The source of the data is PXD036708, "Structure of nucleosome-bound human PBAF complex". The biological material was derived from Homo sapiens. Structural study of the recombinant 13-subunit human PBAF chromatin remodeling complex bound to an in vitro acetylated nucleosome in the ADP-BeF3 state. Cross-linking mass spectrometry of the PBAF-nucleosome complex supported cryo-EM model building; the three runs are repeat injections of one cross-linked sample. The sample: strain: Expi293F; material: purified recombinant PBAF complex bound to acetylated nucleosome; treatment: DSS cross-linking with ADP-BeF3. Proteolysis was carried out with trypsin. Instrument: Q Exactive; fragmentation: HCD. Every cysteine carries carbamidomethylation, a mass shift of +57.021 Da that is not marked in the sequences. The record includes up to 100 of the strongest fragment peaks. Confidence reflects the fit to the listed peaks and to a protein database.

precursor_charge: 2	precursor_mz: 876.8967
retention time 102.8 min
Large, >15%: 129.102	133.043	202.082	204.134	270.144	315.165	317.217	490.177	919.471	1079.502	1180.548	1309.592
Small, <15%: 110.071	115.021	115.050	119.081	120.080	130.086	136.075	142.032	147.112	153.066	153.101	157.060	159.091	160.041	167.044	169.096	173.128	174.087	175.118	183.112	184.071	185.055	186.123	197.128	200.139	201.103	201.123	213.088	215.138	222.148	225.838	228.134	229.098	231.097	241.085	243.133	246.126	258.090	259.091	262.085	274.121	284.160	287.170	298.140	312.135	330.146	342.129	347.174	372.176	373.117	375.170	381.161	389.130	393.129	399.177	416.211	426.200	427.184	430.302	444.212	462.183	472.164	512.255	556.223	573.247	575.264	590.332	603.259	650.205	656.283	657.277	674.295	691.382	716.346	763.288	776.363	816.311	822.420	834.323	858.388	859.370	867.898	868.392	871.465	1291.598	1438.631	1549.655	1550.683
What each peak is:
129.102 → y1-H2O+
130.086 → y1-NH3+
133.043 → imm. C(cam)
147.112 → y1+
174.087 → a2+
184.071 → b2-H2O+
185.055 → b2-NH3+
186.123 → y2-H2O+
200.139 → internal NL-CO
201.103 → internal PM-CO
202.082 → b2+
204.134 → y2+
213.088 → internal ET-H2O
215.138 → internal LE-CO
228.134 → internal NL
229.098 → internal PM
231.097 → internal ET
243.133 → internal LE
246.126 → internal CI-CO
258.090 → internal CP
259.091 → internal EE
262.085 → internal TC
274.121 → internal CI
287.170 → a3+
298.140 → b3-NH3+
312.135 → internal PMT-H2O
315.165 → b3+
317.217 → y3+
330.146 → internal PMT
372.176 → internal LEE
375.170 → internal TCI
389.130 → internal CPM
416.211 → a4+
426.200 → b4-H2O+
427.184 → b4-NH3+
430.302 → y4+
444.212 → b4+
490.177 → internal TCPM
556.223 → b5-NH3+
573.247 → b5+
590.332 → y5+
603.259 → internal PMTCI
656.283 → b6-H2O+
657.277 → b6-NH3+
674.295 → b6+
691.382 → y6+
716.346 → internal PMTCIL
776.363 → y13++
816.311 → b7-H2O+
822.420 → y7+
834.323 → b7+
867.898 → parent-H2O++
868.392 → parent-NH3++
919.471 → y8+
1079.502 → y9+
1180.548 → y10+
1309.592 → y11+
1438.631 → y12+
1549.655 → b13+
Suggested sequence: SNLEETCPMTCILGK (0.99)
Molecular formula: C71H121N19O26S3
Bond coverage: 13 of 14
Neutral mass: 1751.779 Da